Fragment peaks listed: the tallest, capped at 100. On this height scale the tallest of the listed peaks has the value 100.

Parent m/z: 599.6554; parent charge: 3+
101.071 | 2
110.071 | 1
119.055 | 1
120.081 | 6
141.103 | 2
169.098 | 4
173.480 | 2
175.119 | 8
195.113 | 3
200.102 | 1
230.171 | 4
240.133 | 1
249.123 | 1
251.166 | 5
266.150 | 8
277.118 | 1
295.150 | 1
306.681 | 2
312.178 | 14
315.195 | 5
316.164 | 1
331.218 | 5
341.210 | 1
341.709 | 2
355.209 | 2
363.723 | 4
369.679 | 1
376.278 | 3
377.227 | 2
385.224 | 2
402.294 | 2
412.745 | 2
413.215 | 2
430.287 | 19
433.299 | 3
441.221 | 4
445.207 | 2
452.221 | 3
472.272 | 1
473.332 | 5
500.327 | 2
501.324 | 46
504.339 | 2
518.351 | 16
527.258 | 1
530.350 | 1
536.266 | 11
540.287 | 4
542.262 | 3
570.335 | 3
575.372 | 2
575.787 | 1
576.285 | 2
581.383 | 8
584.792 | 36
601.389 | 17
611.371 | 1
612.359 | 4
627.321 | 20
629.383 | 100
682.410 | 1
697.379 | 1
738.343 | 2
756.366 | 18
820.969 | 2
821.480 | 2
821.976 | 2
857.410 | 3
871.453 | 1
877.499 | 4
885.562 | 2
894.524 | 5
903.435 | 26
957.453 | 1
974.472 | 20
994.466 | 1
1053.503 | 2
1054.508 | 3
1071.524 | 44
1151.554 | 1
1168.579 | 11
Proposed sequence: (+229.16)-TVAQPPAFESVEHR
Estimated confidence: almost certain, 99%
Alternatives: -
Calculated monoisotopic mass: 1795.9420 Da | Share of listed intensity explained: 83% | Bonds covered: 13 of 13 | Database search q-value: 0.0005 | Protein: FAS1 domain-containing protein (CHLRE_16g693950v5, A0A2K3CSC7) | Protein positions: 520-533 | Taxon: Chlamydomonas reinhardtii | Observed mass: 1795.944 Da
Labelled peaks:
m/z 101.071: imm Q
m/z 110.071: imm H
m/z 120.081: imm F
m/z 141.103: internal PA-28
m/z 169.098: internal PA
m/z 175.119: y1
m/z 195.113: internal PP
m/z 200.102: internal AQ
m/z 230.171: intact tag
m/z 249.123: internal FE-28
m/z 266.150: internal PPA
m/z 277.118: internal FE
m/z 295.150: y2-17
m/z 312.178: y2
m/z 316.164: internal PAF
m/z 331.218: b1
m/z 369.679: y6-18^2+
m/z 402.294: a2
m/z 430.287: b2
m/z 441.221: y3
m/z 445.207: internal PAFE
m/z 452.221: y7^2+
m/z 473.332: a3
m/z 501.324: b3
m/z 527.258: y9-18^2+
m/z 536.266: y9^2+
m/z 540.287: y4
m/z 542.262: internal PPAFE
m/z 575.787: y10-18^2+
m/z 576.285: y10-18^2+ isotope
m/z 584.792: y10^2+
m/z 601.389: a4
m/z 611.371: b4-18
m/z 612.359: b4-17
m/z 627.321: y5
m/z 629.383: b4
m/z 756.366: y6
m/z 877.499: b7-17
m/z 894.524: b7
m/z 903.435: y7
m/z 957.453: y8-17
m/z 974.472: y8
m/z 1071.524: y9
m/z 1151.554: y10-17
m/z 1168.579: y10

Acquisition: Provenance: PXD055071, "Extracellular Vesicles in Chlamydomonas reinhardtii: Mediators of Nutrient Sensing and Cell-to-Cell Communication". The sample was sourced from Chlamydomonas reinhardtii. Conditions of this sample: material: extracellular vesicles from culture medium. Enzymatic digestion was performed using trypsin. How were the spectra acquired? On Orbitrap Fusion, using HCD.